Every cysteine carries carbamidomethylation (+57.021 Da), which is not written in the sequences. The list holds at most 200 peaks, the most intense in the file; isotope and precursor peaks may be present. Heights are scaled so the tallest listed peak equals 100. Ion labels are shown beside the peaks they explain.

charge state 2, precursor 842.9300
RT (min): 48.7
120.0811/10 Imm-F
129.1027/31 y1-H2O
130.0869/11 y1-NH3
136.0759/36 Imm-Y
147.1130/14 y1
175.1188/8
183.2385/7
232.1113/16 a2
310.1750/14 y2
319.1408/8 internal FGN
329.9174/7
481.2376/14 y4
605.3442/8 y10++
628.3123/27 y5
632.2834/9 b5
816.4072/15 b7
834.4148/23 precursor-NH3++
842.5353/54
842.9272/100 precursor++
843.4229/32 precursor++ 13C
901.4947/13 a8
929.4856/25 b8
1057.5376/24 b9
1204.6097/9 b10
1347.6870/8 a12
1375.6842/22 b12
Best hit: CVTDRLAIQFGNYK
Estimated probability: 99%
Modified residues: only the fixed ones
Monoisotopic mass: 1683.8403 Da
Precursor error: +3.1 ppm
Matched intensity: 86%
Bond coverage: 8 of 13
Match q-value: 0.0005
Protein match: Biglycan (BGN, P21810)
Protein positions: 354-367
Protein's organism: Homo sapiens
Observed mass: 1683.845 Da
Stretches of unproven order: C1-D4, L6-A7, G11-N12

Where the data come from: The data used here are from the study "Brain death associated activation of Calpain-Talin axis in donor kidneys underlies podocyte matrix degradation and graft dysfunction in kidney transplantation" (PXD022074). The specimen is from Homo sapiens. Protein digestion was performed with trypsin. Instrument: Q Exactive HF.